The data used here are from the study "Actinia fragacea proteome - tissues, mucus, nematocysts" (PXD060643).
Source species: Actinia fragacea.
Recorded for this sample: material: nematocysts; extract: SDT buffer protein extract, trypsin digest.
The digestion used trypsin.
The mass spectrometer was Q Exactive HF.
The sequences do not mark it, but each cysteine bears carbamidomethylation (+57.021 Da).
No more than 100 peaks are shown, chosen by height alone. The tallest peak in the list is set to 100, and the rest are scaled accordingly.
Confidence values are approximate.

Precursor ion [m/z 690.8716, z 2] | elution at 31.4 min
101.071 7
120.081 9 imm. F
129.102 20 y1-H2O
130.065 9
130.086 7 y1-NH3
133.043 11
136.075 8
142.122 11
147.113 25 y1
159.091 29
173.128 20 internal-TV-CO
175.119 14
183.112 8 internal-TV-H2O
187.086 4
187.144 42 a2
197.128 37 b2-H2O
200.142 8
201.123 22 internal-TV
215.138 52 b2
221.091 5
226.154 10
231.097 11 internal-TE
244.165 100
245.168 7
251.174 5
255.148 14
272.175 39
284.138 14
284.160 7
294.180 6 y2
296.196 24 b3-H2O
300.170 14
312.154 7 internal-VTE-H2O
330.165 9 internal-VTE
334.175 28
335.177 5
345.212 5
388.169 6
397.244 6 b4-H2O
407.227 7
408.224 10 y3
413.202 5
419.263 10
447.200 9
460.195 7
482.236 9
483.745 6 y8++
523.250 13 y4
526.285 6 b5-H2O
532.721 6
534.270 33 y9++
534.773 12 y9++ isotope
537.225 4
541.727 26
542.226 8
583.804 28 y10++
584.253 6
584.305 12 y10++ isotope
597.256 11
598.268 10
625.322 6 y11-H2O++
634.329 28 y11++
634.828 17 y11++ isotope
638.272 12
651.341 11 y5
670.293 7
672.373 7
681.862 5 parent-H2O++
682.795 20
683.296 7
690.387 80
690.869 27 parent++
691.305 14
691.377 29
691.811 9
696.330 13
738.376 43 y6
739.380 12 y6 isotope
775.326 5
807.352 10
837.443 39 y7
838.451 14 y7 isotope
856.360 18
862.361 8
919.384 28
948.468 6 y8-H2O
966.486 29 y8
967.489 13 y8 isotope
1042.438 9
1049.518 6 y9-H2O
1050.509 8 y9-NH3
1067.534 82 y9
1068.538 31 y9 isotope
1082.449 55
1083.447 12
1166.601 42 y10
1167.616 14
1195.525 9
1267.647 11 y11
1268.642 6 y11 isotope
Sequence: ITVTEVSKDNFK [99%]
PTMs: none
Elemental formula: C61H101N15O21
Explained intensity: 50%
Bond coverage: 11 of 11
Measured neutral mass: 1379.729 Da